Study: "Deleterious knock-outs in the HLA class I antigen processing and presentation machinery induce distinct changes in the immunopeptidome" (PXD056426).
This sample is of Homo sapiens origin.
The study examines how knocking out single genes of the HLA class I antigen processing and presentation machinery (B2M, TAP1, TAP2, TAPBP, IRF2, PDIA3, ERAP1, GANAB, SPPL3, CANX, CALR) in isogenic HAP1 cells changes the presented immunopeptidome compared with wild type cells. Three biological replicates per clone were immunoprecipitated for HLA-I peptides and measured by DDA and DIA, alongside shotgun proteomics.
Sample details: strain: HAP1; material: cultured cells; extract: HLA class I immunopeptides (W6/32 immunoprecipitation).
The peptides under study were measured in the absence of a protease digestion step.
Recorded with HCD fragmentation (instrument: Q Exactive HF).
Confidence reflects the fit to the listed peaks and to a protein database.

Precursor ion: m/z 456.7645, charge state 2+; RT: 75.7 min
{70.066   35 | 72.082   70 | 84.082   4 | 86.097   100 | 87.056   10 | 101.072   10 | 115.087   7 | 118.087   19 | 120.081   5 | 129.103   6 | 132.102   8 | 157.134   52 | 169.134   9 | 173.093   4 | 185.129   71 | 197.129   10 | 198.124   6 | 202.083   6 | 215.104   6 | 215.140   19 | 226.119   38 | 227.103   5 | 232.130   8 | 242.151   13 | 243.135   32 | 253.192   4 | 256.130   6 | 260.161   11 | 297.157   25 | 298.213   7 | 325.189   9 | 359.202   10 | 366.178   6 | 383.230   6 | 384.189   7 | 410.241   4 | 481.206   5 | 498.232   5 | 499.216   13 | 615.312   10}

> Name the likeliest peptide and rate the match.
{"ALLPQASNV": "very high, 98%"}

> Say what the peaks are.
118.087 y1 | 232.130 y2 | 615.312 y6 | 185.129 b2 | 298.213 b3 | 215.104 y2-NH3 | 157.134 a2 | 198.124 internal PQ-CO | 202.083 internal SN | 226.119 internal PQ | 297.157 internal PQA | 384.189 internal PQAS | 410.241 internal LPQA | 498.232 internal PQASN | 70.066 Imm-P | 72.082 Imm-V | 86.097 Imm-L/I | 87.056 Imm-N | 101.072 Imm-Q

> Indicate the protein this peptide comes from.
Serine/threonine-protein kinase SIK2 (SIK2, Q9H0K1), residues 388 to 396.

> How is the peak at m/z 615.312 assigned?
m/z: 615.312 | Ion: y6 | Description: the last 6 residues (PQASNV), charge 1+

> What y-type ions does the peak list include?
y1, y2 and y6.

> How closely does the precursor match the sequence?
That is an error of +7.5 ppm, since the calculated m/z is 456.7611.